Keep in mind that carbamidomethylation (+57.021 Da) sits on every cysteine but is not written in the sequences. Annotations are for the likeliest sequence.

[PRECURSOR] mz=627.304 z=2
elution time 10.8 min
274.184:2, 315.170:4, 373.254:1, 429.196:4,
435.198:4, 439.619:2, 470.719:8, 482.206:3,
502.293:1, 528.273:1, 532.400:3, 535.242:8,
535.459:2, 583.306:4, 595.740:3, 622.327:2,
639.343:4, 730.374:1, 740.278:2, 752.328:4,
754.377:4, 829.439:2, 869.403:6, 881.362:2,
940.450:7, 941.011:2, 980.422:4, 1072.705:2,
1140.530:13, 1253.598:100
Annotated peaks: y2 +VR (274.184), y3 +V (373.254), y4 +E (502.293), y5 +H (639.343), y6 +D (754.377), y7 +D (869.403), y7++ (435.198), y8 +A (940.450), y8++ (470.719), y9++ +E (535.242), y10 +A (1140.530), b7 (752.328), b8 +E (881.362), b9 +V (980.422), y5-NH3 (622.327), parent (1253.598)
Possible identities:
  LAEADDHEVVR - 99%
PTMs: none
Share of listed intensity explained: 84%
Cleavages seen: 9 of 10
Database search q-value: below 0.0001

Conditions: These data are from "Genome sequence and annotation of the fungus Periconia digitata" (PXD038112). The sample analysed here came from Periconia digitata. Conditions of this sample: strain: Y3 (CNCM I-4278); material: mycelium. Enzyme used for proteolysis: trypsin. Mass spectrometer used: timsTOF Pro.